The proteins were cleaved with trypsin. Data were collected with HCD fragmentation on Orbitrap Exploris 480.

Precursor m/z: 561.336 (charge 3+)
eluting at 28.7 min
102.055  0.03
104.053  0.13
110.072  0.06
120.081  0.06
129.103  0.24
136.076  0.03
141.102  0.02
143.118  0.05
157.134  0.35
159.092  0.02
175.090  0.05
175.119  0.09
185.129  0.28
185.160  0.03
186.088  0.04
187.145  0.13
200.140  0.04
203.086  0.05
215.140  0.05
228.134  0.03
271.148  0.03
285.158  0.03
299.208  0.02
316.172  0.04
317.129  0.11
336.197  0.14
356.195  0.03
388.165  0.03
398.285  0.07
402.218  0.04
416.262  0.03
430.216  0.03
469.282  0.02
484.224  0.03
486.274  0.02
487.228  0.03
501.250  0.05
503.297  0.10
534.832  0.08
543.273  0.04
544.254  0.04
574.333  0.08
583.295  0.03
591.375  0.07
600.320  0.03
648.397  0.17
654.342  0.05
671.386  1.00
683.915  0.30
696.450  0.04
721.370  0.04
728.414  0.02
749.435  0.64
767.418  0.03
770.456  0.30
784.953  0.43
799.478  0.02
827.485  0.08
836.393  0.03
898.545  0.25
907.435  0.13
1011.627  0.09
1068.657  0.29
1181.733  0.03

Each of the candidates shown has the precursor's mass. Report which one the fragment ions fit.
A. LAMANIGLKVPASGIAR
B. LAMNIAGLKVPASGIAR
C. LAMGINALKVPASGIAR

A
b and y ions matched: 20 for A, 17 for B and 16 for C.

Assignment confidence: 99%
Peak identities: immonium M (104.053); a2 (157.134); int(AM-28) (175.090); y1 (175.119); b2 (185.129); int(AN) (186.088); int(NI-28) (200.140); int(AM) (203.086); int(NI) (228.134); int(NIG) (285.158); int(GLK) (299.208); b3 (316.172); int(MAN) (317.129); y7(2+) (336.197); int(ANIG) (356.195); int(AMAN) (388.165); y4 (416.262); int(MANI) (430.216); b5-17 (484.224); y5-17 (486.274); b5 (501.250); y5 (503.297); y11(2+) (534.832); y6 (574.333); y12(2+) (591.375); y13(2+) (648.397); y7 (671.386); y14(2+) (683.915); y15(2+) (749.435); b8-17 (767.418); y8 (770.456); y16(2+) (784.953); y9 (898.545); y10 (1011.627); y11 (1068.657); y12 (1181.733)